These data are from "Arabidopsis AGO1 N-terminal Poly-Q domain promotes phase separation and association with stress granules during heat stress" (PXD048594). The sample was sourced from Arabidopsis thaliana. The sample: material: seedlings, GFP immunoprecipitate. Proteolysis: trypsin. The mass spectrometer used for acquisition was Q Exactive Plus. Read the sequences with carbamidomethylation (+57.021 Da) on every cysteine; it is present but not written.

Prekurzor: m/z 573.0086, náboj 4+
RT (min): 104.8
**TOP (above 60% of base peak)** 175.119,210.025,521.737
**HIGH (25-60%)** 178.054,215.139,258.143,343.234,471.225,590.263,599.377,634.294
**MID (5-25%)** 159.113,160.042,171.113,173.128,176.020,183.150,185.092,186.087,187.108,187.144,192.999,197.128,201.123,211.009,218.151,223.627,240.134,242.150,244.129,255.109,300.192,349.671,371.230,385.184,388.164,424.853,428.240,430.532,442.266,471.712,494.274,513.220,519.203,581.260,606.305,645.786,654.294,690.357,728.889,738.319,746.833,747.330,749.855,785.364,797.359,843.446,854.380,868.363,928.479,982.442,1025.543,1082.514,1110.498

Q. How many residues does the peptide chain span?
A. Number of residues: 19.

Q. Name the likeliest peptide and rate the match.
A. DRAQYYGQQHTGGEHDRDR
Probability: 99%

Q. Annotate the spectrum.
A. y1 (175.119); internal-GQ (186.087); y3++ (223.627); b2-NH3 (255.109); y5++ (349.671); y3-H2O (428.240); b4 (471.225); y9-NH3++ (513.220); y9++ (521.737); y10-H2O++ (581.260); y10++ (590.263); b5 (634.294); y11-NH3++ (645.786); y11++ (654.294); y13-NH3++ (738.319); y13++ (746.833); y13++ 13C (747.330); b6 (797.359); b7 (854.380); b8 (982.442); b9 (1110.498)